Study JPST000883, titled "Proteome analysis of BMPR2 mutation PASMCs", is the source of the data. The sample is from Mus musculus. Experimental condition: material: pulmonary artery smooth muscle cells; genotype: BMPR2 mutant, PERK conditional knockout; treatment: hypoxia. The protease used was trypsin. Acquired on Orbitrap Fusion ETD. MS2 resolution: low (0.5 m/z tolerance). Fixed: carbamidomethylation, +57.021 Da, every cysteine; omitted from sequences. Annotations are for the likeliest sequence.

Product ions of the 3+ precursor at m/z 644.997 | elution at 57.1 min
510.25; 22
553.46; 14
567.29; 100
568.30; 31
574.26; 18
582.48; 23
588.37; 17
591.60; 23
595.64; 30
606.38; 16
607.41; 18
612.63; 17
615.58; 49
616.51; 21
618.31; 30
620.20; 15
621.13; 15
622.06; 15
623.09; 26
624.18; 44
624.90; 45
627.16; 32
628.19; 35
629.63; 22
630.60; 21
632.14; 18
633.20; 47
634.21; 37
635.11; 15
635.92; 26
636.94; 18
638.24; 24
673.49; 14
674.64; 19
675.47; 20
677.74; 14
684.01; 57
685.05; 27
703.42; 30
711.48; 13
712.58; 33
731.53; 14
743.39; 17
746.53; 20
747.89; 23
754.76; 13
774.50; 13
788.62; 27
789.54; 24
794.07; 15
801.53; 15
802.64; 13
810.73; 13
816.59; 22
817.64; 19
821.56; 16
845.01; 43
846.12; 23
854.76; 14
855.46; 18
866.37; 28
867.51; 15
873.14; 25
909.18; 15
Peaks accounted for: y4 (510.25), y5 +G (567.29), y6 +A (638.24), y14(2+) (801.53), b12(2+) (684.01), b13(2+) +G (712.58), b14(2+) +Y (794.07), y5+i (568.30)
Candidate peptides:
- IMSSYKEITELAGYTAR (confidence 0.98)
Molecular formula: C85H137N21O28S; Calculated mass: 1931.9663 Da; Intensity explained: 19%; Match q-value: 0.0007; Source protein: ATP-binding cassette sub-family D member 2 (Abcd2, Q61285); Protein positions: 408-424; Species: Mus musculus; Precursor neutral mass: 1931.969 Da